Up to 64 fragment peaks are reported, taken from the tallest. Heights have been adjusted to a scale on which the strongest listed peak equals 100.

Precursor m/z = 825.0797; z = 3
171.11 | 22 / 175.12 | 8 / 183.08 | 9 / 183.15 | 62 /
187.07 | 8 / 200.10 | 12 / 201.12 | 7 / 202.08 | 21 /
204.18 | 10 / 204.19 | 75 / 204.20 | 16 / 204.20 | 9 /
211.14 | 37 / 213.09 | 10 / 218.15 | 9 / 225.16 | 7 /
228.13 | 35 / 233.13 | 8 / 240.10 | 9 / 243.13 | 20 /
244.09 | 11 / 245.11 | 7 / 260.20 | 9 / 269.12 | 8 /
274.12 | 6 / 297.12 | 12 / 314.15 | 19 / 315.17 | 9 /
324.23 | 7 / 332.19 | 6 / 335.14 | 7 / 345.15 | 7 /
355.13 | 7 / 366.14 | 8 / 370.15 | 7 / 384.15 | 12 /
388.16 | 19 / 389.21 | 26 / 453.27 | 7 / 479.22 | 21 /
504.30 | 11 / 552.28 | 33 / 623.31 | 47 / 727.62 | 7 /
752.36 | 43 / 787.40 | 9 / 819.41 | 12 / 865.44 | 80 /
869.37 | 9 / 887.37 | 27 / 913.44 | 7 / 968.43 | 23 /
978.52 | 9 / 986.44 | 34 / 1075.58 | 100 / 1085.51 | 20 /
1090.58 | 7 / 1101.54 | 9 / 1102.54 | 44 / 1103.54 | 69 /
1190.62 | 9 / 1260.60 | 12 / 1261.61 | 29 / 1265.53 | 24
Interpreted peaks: 218.15 y2+ +AK | 332.19 y3+ +N | 389.21 y4+ +G | 552.28 y5+ +Y | 623.31 y6+ +A | 752.36 y7+ +E | 865.44 y8+ +L | 978.52 y9+ +I | 1075.58 y10+ +P | 187.07 b2+ +EG | 887.37 b9+ | 986.44 b10+ +V | 1085.51 b11+ +V | 201.12 y2-NH3+ | 315.17 y3-NH3+ | 240.10 b3-H2O+ | 297.12 b4-H2O+ | 384.15 b5-H2O+ | 869.37 b9-H2O+ | 968.43 b10-H2O+ | 819.41 p-NH3+++ | 183.15 int. PI-CO | 200.10 int. QA | 211.14 int. PI | 228.13 int. QV | 243.13 int. LE | 244.09 int. DQ | 314.15 int. QAN | 324.23 int. PIL | 335.14 int. YGN | 453.27 int. PILE
Leading candidate: EGAGSLEDQVVQANPILEAYGNAK (0.99)
Elemental formula: C106H169N29O39
Theoretical neutral mass: 2472.2132 Da
Precursor error: +1.6 ppm
Backbone bonds with an ion: 13 of 23
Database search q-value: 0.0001

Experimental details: Enzyme: trypsin. Mass spectrometer: Q Exactive.